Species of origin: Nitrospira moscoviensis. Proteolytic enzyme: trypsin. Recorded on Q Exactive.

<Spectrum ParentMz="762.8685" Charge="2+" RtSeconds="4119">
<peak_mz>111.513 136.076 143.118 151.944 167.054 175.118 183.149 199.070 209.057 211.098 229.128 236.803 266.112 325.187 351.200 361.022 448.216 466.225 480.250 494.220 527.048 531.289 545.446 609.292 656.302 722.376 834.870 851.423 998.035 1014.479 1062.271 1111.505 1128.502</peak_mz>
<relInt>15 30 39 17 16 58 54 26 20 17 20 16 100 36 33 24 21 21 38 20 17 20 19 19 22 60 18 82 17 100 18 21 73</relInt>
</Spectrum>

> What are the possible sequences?
EGPLNYELEAYAR
Match confidence: 0.99

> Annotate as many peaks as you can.
imm. Y at 136.08, y1 at 175.12, y2-NH3 at 229.13, b3-H2O at 266.11, y4 at 480.25, b5-NH3 at 494.22, y5 at 609.29, b6-H2O at 656.30, y6 at 722.38, y7 at 851.42, y8 at 1014.48, y9-NH3 at 1111.51

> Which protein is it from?
Glycosyl transferase family 2 (NITMOv2_3513, A0A0K2GG31), residues 120 to 132.

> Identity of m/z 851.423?
Ion y7 is the peak at m/z 851.423: the last 7 residues (ELEAYAR), charge 1+.

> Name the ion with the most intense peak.
Identity of m/z 1014.479: y8 - the last 8 residues (YELEAYAR), charge 1+.

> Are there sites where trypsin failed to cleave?
Zero missed sites.